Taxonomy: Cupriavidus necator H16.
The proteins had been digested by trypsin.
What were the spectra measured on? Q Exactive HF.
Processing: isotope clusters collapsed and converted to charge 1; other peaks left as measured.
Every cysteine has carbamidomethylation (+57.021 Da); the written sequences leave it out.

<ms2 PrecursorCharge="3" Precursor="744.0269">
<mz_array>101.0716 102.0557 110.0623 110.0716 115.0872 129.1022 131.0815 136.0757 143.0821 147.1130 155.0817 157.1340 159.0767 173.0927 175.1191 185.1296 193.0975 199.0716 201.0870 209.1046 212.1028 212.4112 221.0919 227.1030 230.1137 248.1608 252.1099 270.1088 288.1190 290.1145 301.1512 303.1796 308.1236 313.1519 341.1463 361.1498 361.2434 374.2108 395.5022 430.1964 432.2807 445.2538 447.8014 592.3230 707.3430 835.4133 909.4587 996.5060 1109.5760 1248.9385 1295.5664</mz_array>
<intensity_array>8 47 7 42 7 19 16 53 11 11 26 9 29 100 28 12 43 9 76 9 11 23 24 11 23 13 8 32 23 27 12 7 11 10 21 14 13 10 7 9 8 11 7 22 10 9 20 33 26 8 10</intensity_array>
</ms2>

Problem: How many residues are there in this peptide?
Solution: Peptide length = 21 residues.

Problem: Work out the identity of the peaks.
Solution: 175.1191 y1+ | 303.1796 y2+ | 374.2108 y3+ | 445.2538 y4+ | 592.3230 y5+ | 707.3430 y6+ | 835.4133 y7+ | 1295.5664 y11+ | 201.0870 b2+ | 288.1190 b3+ | 430.1964 b5+ | 270.1088 b3-H2O+ | 341.1463 b4-H2O+ | 173.0927 a2+ | 212.1028 int(SAA-H2O) | 230.1137 int(SAA) | 301.1512 int(SAAA) | 101.0716 Imm-Q | 102.0557 Imm-E | 110.0716 Imm-H

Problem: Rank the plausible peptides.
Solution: AESAAALLAHNAM[+15.9949]QQDFAAQR (confident, 99%)

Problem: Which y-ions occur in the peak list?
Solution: y1, y2, y3, y4, y5, y6, y7 and y11.

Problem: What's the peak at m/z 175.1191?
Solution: The ion observed at m/z 175.1191 is y1+. It represents the last residue (R), charge 1+.

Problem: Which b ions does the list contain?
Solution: b2, b3 and b5.